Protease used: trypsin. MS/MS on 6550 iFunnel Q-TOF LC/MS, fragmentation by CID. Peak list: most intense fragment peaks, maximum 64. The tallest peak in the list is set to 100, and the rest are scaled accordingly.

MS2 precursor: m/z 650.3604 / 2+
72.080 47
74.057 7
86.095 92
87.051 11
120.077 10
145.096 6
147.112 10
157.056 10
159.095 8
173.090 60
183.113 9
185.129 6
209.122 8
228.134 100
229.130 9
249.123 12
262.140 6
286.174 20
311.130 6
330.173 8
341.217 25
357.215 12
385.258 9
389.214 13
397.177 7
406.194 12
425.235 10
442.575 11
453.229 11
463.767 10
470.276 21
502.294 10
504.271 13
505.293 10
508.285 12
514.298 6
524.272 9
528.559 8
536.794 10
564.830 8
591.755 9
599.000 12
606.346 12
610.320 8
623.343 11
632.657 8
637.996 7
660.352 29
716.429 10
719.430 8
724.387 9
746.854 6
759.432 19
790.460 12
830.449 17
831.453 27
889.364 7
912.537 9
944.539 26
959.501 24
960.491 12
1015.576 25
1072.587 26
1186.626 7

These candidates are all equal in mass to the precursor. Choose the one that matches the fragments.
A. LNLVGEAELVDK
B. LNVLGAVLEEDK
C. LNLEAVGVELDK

Candidate C.

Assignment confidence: 99%
What each peak is: 72.080 -> immonium V, 86.095 -> immonium L/I, 147.112 -> y1, 228.134 -> b2, 262.140 -> y2, 341.217 -> b3, 357.215 -> y3-H2O, 453.229 -> b4-NH3, 504.271 -> y4, 524.272 -> b5-NH3, 536.794 -> y10 2+, 623.343 -> b6-NH3, 660.352 -> y6, 759.432 -> y7, 830.449 -> y8, 959.501 -> y9, 1072.587 -> y10, 1186.626 -> y11
Further peaks fit a co-eluting peptide: TAIAIDTILNQK [z=2] - 173.090 -> b2, 286.174 -> b3, 389.214 -> y3, 502.294 -> y4, 716.429 -> y6, 831.453 -> y7, 912.537 -> b9, 944.539 -> y8, 1015.576 -> y9